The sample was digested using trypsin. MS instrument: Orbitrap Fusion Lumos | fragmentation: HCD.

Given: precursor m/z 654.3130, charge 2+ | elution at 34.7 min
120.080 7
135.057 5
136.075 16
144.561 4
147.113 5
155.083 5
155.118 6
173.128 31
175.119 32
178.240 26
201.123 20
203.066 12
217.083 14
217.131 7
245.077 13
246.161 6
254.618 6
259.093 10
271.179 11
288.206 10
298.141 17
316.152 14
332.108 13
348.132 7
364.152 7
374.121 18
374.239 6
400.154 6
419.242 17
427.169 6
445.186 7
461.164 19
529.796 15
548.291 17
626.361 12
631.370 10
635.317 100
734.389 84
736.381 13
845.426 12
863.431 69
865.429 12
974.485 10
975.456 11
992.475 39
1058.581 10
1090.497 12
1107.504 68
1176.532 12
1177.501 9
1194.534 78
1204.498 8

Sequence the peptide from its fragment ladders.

The neutral mass of the precursor (m/z 654.3130, 2+) is 1306.611 Da.

We read the y series from the C-terminus, starting from water plus a proton (19.018):
y1 175.119: +156.101 = R
y2 288.206: +113.087 = L/I
y3 419.242: +131.036 = M
y4 548.291: +129.049 = E
y5 635.317: +87.026 = S
y6 734.389: +99.072 = V
y7 863.431: +129.042 = E
y8 992.475: +129.044 = E
y9 1107.504: +115.029 = D
y10 1194.534: +87.030 = S
Final y -> MH+: 113.08 = L/I

Stepping through the b ions from the N-terminus, beginning from a proton (1.007):
b2 201.123: +200.116 = possibly L/I + S, or T + V (order not shown)
b3 316.152: +115.029 = D
b4 445.186: +129.034 = E

The match is the peptide LSDEEVSEMIR. Its calculated mass is 1306.607 Da. The ladders do not distinguish L from I.

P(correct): 99%
Ions assigned: 175.119 y1, 288.206 y2, 419.242 y3, 548.291 y4, 635.317 y5, 734.389 y6, 863.431 y7, 992.475 y8, 1107.504 y9, 1194.534 y10, 201.123 b2, 316.152 b3, 445.186 b4, 271.179 y2-NH3, 845.426 y7-H2O, 975.456 y8-NH3, 1176.532 y10-H2O, 1177.501 y10-NH3, 298.141 b3-H2O, 173.128 a2, 203.066 internal SD, 217.083 internal SE, 245.077 internal DE, 259.093 internal EE, 332.108 internal SDE, 374.121 internal DEE